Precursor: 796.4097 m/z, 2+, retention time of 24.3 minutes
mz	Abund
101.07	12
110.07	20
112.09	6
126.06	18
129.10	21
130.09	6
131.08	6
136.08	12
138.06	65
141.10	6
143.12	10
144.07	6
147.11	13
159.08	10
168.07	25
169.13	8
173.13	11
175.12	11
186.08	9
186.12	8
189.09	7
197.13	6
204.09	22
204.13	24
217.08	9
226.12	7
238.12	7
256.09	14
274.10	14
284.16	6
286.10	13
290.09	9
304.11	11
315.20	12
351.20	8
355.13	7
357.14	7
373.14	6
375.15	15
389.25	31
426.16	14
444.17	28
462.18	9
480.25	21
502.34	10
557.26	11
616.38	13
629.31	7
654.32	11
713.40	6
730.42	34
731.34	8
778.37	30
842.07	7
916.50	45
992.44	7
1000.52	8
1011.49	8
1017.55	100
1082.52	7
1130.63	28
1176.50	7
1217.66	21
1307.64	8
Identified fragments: 147.11: y1 +K, 204.13: y2 +G, 389.25: y3 +K(cam), 502.34: y4 +L, 616.38: y5 +N, 730.42: y6 +N, 916.50: y7 +W, 1017.55: y8 +T, 1130.63: y9 +I, 1217.66: y10 +S, 159.08: b2 +AS, 274.10: b3 +D, 375.15: b4 +T, 462.18: b5 +S, 129.10: y1-H2O, 130.09: y1-NH3, 186.12: y2-H2O, 713.40: y6-NH3, 1000.52: y8-NH3, 256.09: b3-H2O, 357.14: b4-H2O, 444.17: b5-H2O, 557.26: b6-H2O, 131.08: a2, 189.09: TS internal, 217.08: DT internal, 286.10: SDT-H2O internal, 304.11: SDT internal
Assignment: ASDTSITWNNLK(cam)GK (90%)
Modifications: carbamidomethylation on K12 | Elemental formula: C68H110N20O24 | Theoretical neutral mass: 1590.8002 Da | Mass error: +2.9 ppm | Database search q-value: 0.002 | Measured neutral mass: 1590.805 Da | Order not fixed by the main ion series: A1-S2

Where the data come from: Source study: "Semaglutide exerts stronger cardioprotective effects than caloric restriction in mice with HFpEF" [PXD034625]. This one is from Mus musculus. Sample details: material: blood plasma. Proteolytic enzyme: trypsin. Peptide fragmentation: HCD.